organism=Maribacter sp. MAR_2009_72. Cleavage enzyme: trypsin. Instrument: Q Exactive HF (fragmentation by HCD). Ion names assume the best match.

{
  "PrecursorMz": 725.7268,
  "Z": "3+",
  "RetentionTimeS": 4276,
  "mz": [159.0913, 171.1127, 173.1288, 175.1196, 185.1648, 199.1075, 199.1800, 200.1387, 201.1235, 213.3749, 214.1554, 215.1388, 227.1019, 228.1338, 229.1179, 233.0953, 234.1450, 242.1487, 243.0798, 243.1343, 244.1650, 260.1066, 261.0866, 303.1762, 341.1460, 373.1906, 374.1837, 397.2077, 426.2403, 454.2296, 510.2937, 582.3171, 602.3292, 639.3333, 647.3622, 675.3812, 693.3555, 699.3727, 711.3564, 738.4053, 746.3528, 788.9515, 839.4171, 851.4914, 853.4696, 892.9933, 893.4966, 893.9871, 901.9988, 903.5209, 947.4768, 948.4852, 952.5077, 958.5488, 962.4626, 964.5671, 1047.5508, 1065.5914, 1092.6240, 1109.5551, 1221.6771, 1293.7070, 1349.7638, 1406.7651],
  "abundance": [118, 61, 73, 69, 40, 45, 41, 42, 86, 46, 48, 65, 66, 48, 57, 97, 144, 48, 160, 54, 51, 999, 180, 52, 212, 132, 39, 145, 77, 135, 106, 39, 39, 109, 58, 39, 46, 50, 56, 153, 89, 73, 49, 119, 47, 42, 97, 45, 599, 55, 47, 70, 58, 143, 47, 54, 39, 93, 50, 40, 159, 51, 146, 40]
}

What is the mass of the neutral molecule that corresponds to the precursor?
Neutral mass: 2174.159 Da; formula: (m/z − 1.00728) × 3.

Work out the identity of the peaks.
* 234.15 = y2 +SK
* 397.21 = y3 +Y
* 199.11 = y3^2+
* 510.29 = y4 +L
* 639.33 = y5 +E
* 738.41 = y6 +V
* 851.49 = y7 +I
* 426.24 = y7^2+
* 964.57 = y8 +L
* 1092.62 = y9 +Q
* 1221.68 = y10 +E
* 1349.76 = y11 +K
* 675.38 = y11^2+
* 788.95 = y13^2+ +NI
* 853.47 = y14^2+ +E
* 902.00 = y15^2+ +P
* 958.55 = y16^2+ +I
* 260.11 = b2 +MQ
* 373.19 = b3 +I
* 602.33 = y10-H2O^2+
* 892.99 = y15-H2O^2+
* 893.50 = y15-NH3^2+
* 243.08 = b2-NH3
* 200.14 = internal NI-CO
* 201.12 = internal VE-CO
* 214.16 = internal QI-CO
* 215.14 = internal EL-CO
* 227.10 = internal PE
* 228.13 = internal NI
* 229.12 = internal VE
* 242.15 = internal QI
* 243.13 = internal EL
* 341.15 = internal PEN
* 454.23 = internal IPEN

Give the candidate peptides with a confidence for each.
MQIPENIKEQLIVELYSK
Probability correct: 0.99
Runners-up: -

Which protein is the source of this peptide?
Small ribosomal subunit protein uS4 (rpsD, A0A1H4NC46, Maribacter dokdonensis), residues 184 to 201.

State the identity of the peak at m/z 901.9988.
Ion: y15^2+. m/z: 901.9988. Corresponds to the last 15 residues (PENIKEQLIVELYSK), charge 2+.

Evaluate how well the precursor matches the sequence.
The error is -3.3 ppm relative to the theoretical m/z of 725.7292.